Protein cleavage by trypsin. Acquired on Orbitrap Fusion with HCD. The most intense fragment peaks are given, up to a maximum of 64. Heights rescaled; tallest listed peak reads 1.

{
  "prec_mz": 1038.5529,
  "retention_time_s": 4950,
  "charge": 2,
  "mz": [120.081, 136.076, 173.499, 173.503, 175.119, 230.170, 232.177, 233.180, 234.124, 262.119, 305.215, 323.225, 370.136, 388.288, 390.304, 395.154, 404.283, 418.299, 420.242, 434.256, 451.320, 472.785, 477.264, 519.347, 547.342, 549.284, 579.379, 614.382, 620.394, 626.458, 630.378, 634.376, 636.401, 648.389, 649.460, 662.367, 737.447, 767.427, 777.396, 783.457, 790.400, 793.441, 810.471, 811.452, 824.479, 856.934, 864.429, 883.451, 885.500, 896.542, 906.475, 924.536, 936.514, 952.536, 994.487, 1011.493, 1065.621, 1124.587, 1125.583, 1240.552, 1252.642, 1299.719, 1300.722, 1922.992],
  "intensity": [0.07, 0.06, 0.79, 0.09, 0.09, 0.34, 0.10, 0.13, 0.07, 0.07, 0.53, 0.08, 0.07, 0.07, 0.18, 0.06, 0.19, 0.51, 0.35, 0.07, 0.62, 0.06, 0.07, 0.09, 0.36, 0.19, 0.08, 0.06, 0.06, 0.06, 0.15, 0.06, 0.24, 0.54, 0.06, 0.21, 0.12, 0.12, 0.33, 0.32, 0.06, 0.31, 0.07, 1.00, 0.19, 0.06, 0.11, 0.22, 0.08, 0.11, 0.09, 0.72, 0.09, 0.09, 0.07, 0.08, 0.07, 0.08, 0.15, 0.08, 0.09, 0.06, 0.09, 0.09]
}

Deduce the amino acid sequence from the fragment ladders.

Taking the precursor at m/z 1038.5529 with its charge of 2+, we get a neutral mass of 2075.091 Da.

From the C-terminus, the y series, with water plus one proton (19.018) as its origin:
y1 451.320: +432.302 = K(+304.21)
y2 579.379: +128.059 = Q
y3 636.401: +57.022 = G
y4 737.447: +101.046 = T
y5 824.479: +87.032 = S
y6 952.536: +128.057 = Q
y7 1065.621: +113.085 = L/I
y9 1299.719: +234.098 = maybe A + Y, or F + S, or H + P; order not shown
Gap between the last y ion and the whole peptide (MH+): 776.38 = a gap of unknown composition

b-ion series, N-terminus onward, starting at 1.007 (a proton):
b1 420.242: +419.235 = D with the terminal +304.21
b2 549.284: +129.042 = E
b3 662.367: +113.083 = L/I
b4 777.396: +115.029 = D
b5 864.429: +87.033 = S
b6 1011.493: +147.064 = F
b7 1124.587: +113.094 = L/I
b8 1252.642: +128.055 = Q

We match the spectrum to [+304.2071]-DEIDSFLQSTGQK[+304.2071], calculated mass 2075.103 Da. The steps do not tell L from I, so the letters chosen there are not shown by the ladders.

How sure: strong, 90%
Peak identities:
- imm. F, 120.081
- whole tag, 305.215
- b_1, 420.242
- y_1, 451.320
- b_2, 549.284
- y_2, 579.379
- a_3, 634.376
- y_3, 636.401
- b_3, 662.367
- y_4, 737.447
- b_4, 777.396
- y_5, 824.479
- b_5, 864.429
- y_6, 952.536
- b_6, 1011.493
- y_7, 1065.621
- b_7, 1124.587
- b_8, 1252.642
- y_9, 1299.719
- y_9 isotope, 1300.722